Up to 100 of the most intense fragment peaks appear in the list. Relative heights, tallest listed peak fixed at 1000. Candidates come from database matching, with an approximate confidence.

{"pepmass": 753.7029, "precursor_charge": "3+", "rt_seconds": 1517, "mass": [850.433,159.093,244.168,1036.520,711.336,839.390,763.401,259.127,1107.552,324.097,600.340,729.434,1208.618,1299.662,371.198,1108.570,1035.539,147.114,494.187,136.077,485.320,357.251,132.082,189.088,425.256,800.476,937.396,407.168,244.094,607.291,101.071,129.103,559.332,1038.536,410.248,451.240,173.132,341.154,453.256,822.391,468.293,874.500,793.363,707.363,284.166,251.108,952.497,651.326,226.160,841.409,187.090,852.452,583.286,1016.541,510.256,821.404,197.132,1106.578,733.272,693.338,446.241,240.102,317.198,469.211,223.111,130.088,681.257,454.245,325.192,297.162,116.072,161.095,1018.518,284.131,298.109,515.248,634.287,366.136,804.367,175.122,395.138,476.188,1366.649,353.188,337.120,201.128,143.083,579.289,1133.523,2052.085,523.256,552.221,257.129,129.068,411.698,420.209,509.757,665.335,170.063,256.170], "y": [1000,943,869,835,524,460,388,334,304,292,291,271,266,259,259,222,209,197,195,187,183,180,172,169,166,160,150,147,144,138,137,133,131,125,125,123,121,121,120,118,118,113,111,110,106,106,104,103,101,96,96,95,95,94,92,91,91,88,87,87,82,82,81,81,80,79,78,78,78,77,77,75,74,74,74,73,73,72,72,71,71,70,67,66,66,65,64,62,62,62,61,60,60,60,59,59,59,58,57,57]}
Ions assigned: 175.122 y1; 317.198 y3; 446.241 y4; 559.332 y5; 729.434 y7; 800.476 y8; 1016.541 y10; 1299.662 y13; 324.097 b3; 395.138 b4; 804.367 b9; 297.162 b4-98; 410.248 b5-98; 763.401 b10-98
Candidates:
#1 S(ph)GVALPGAAGVPADSEAGLLEAAR (good)
Modified residues: phosphorylation on S1; Monoisotopic mass: 2258.0944 Da; Matched intensity: 14%; Bonds covered: 11 of 23; Source protein: Inactive phospholipase C-like protein 1 (Plcl1, Q3USB7); Species: Mus musculus

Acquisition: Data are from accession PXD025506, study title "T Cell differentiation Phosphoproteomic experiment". organism=Mus musculus. Sample details: strain: D10.G4.1 T cell line; material: CD4+ T cells; time: 10 min; medium: RPMI 1640 with 10% fetal bovine serum and IL-2; extract: Fe-NTA phosphopeptide enrichment of tryptic digest. Digestion protease: trypsin. The peptides were measured on Q Exactive HF.